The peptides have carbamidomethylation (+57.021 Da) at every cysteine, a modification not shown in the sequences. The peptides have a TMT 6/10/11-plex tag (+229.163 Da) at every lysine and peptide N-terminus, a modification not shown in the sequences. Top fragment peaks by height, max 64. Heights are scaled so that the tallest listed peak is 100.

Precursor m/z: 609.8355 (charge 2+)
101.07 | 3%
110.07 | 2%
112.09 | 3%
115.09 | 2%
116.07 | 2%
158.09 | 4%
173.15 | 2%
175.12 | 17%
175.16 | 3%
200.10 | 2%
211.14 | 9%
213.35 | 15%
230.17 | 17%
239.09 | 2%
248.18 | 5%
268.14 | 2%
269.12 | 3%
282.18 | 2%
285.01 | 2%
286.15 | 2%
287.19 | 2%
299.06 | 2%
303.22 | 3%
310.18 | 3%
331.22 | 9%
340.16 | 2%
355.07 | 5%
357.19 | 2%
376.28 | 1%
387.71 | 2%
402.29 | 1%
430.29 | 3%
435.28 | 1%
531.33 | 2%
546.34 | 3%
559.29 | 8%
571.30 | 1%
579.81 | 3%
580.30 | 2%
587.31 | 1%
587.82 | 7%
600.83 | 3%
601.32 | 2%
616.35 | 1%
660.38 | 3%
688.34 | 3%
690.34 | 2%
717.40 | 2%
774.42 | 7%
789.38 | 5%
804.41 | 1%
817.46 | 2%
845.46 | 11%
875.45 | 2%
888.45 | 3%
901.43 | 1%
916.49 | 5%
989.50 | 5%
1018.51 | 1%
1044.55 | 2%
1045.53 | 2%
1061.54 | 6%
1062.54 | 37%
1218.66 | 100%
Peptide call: TVTEGGAAQR, 99%
Mods: only the fixed ones; Chemical formula: C47[13C]4H88N15[15N]O18; Monoisotopic mass: 1217.6567 Da; Precursor mass error: -0.2 ppm; Bonds covered: 9 of 9; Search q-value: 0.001; Taxon: Homo sapiens; Neutral mass: 1217.656 Da; Residues whose order the peaks leave open: none
Peaks accounted for:
101.07: Q immonium
112.09: R-NH3 immonium
158.09: y1-NH3
175.12: y1
200.10: int(GAA)
230.17: cleaved tag
286.15: y2-NH3
303.22: a1
331.22: b1
357.19: y3-NH3
402.29: a2
430.29: b2
531.33: b3
559.29: y6
600.83: p-H2O++
601.32: p-NH3++
660.38: b4
688.34: y7
717.40: b5
774.42: b6
789.38: y8
817.46: a7
845.46: b7
888.45: y9
916.49: b8
1044.55: b9
1218.66: p

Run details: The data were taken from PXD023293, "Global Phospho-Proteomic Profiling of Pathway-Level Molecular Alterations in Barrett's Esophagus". The origin of the sample is Homo sapiens. Sample conditions: material: esophageal biopsy; multiplexed: Barrett's esophagus, paired adjacent normal and non-Barrett's control biopsies. The proteins underwent trypsin digestion. Note that the instrument was Q Exactive HF-X. Where isotope peaks gave a fragment's charge, it was converted to its singly charged m/z.